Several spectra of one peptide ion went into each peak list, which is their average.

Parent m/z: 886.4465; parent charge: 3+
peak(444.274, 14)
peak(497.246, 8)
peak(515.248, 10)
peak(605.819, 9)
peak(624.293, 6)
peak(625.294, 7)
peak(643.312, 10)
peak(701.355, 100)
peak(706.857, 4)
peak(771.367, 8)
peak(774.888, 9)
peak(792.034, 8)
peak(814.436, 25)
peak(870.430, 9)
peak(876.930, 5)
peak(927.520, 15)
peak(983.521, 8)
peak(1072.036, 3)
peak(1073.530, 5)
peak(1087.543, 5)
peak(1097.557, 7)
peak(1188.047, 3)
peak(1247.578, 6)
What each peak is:
| m/z | ion |
|---|---|
| 444.274 | y4 |
| 497.246 | b5-H2O |
| 515.248 | b5 |
| 624.293 | y10(2+) |
| 625.294 | b6-H2O |
| 643.312 | b6 |
| 701.355 | y6 |
| 771.367 | b8 |
| 814.436 | y7 |
| 870.430 | b9 |
| 927.520 | y8 |
| 983.521 | b10 |
| 1072.036 | y19(2+) |
| 1087.543 | y9 |
| 1097.557 | b11 |
| 1247.578 | y10 |
Best hit: GGTWLQGAVLNIAEC[Carbamidomethyl]C[Carbamidomethyl]LLPC[Carbamidomethyl]PSLK (0.99)
Modifications: carbamidomethylation on C15, carbamidomethylation on C16 and carbamidomethylation on C20 | Molecular formula: C116H189N31O34S3 | Residues the ladder does not order: G1-L5, G7-A8, I12-E14, P19-C20, P21-K24

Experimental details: The sample derives from Zea mays. Fragmentation mode: CID.